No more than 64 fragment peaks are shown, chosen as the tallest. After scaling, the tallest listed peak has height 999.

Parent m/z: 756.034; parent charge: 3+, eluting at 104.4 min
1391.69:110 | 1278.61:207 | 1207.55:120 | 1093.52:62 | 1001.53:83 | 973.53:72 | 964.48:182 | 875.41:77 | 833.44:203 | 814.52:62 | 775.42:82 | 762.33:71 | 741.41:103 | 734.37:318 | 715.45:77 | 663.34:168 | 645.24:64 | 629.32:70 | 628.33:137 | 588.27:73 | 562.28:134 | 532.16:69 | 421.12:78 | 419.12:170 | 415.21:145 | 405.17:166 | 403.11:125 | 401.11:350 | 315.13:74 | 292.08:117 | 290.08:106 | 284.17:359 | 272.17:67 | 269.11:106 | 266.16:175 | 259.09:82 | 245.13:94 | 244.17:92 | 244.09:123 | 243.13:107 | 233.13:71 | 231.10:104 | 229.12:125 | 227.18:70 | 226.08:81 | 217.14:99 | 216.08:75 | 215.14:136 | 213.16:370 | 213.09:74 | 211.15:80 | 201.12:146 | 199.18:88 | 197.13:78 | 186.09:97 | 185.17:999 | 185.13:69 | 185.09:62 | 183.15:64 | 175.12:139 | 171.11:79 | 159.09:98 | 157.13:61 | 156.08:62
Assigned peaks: 284.17 = y(2) +HK, 415.21 = y(3) +M, 562.28 = y(4) +F, 734.37 = y(6) +AT, 833.44 = y(7) +V, 964.48 = y(8) +M, 1093.52 = y(9) +E, 1278.61 = y(11) +AN, 1391.69 = y(12) +L, 213.16 = b(2) +LV, 762.33 = b(6), 875.41 = b(7) +L, 266.16 = y(2)-H2O, 185.17 = a(2), 315.13 = int ANE, 401.11 = int EEC[Carbamidomethyl]-H2O, 403.11 = int EC[Carbamidomethyl]M-H2O, 405.17 = int C[Carbamidomethyl]ML, 419.12 = int EEC[Carbamidomethyl], 421.12 = int EC[Carbamidomethyl]M
Proposed peptide: LVEEC[Carbamidomethyl]MLLANEMVATFMHK
P(correct): 0.99
Calculated monoisotopic mass: 2265.0666 Da | Matched intensity: 52% | Bonds covered: 11 of 18 | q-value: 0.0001 | Precursor neutral mass: 2265.080 Da | Residues the ladder does not order: L1-V2, E3-M6, A9-N10, A14-T15, H18-K19

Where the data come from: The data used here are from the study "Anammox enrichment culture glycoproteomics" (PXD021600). Organisms in this study: Candidatus Kuenenia stuttgartensis and Candidatus Brocadia sapporoensis. Recorded for this sample: material: enrichment culture biomass. Protease: trypsin. MS/MS on Q Exactive, fragmentation by HCD.